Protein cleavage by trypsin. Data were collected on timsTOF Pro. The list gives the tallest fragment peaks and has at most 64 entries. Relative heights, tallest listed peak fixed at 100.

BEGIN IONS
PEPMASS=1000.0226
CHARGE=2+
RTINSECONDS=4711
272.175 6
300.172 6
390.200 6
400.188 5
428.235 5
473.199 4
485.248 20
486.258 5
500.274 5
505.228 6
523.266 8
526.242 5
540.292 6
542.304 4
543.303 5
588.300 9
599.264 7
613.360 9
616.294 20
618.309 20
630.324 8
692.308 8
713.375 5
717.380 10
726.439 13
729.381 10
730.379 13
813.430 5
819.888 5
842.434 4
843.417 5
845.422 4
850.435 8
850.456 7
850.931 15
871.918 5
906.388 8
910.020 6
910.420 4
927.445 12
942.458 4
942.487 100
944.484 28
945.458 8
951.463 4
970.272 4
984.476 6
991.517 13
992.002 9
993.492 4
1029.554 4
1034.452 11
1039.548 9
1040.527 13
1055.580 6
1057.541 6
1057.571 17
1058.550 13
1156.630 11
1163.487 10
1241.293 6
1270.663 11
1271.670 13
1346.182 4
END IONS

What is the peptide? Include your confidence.
IWQGMINTIPQVIDNEK
Estimated confidence: 99%
Alternative assignments: n/a

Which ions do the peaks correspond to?
390.200 y3+; 505.228 y4+; 618.309 y5+; 717.380 y6+; 845.422 y7+; 942.487 y8+; 1055.580 y9+; 1156.630 y10+; 1270.663 y11+; 850.435 y15++; 300.172 b2+; 428.235 b3+; 485.248 b4+; 616.294 b5+; 729.381 b6+; 843.417 b7+; 944.484 b8+; 1057.541 b9+; 599.264 b5-NH3+; 927.445 b8-NH3+; 1039.548 b9-H2O+; 1040.527 b9-NH3+; 272.175 a2+; 588.300 a5+; 1029.554 a9+; 991.517 p-NH3++; 850.931 y15++ isotope; 1271.670 y11+ isotope

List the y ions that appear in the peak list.
y3, y4, y5, y6, y7, y8, y9, y10, y11 and y15.